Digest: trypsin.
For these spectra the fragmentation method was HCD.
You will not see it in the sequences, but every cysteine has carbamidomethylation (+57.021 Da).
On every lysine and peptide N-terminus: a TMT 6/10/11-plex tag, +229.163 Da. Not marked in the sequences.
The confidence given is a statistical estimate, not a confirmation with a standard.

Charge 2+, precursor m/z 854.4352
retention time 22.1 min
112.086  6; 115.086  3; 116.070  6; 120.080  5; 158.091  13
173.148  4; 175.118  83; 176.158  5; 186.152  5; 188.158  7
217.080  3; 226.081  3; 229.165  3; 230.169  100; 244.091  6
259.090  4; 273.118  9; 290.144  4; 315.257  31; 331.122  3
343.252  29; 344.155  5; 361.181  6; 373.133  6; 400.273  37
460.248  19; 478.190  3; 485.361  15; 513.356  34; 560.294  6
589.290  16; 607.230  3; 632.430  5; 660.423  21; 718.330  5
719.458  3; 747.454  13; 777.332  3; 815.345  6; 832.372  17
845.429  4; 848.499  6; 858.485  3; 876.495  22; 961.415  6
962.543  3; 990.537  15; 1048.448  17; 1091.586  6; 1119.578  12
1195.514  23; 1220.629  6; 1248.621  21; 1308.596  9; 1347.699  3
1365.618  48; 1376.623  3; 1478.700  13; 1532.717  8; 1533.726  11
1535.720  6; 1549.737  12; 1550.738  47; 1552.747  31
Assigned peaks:
175.12 → y1
290.14 → y2
361.18 → y3
460.25 → y4
589.29 → y5
718.33 → y6
832.37 → y7
961.42 → y8
1048.45 → y9
1195.51 → y10
1308.60 → y11
1365.62 → y12
343.25 → b1
400.27 → b2
513.36 → b3
660.42 → b4
747.45 → b5
876.50 → b6
990.54 → b7
1119.58 → b8
1248.62 → b9
1347.70 → b10
158.09 → y1-NH3
273.12 → y2-NH3
344.16 → y3-NH3
815.35 → y7-NH3
858.49 → b6-H2O
315.26 → a1
485.36 → a3
632.43 → a4
719.46 → a5
848.50 → a6
962.54 → a7
1091.59 → a8
1220.63 → a9
845.43 → prec-H2O^2
217.08 → internal SE
226.08 → internal EN-H2O
244.09 → internal EN
259.09 → internal EE
331.12 → internal SEN
373.13 → internal ENE
478.19 → internal FSEN
112.09 → imm(R-NH3)
120.08 → imm(F)
230.17 → whole tag
Shortlist:
1. IGIFSENEEVADR	99%
PTMs: only the fixed ones | Chemical formula: C71[13C]4H119N18[15N]O26 | Calculated monoisotopic mass: 1706.8678 Da | Precursor error: -7.0 ppm | Intensity explained: 80% | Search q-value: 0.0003 | Measured neutral mass: 1706.856 Da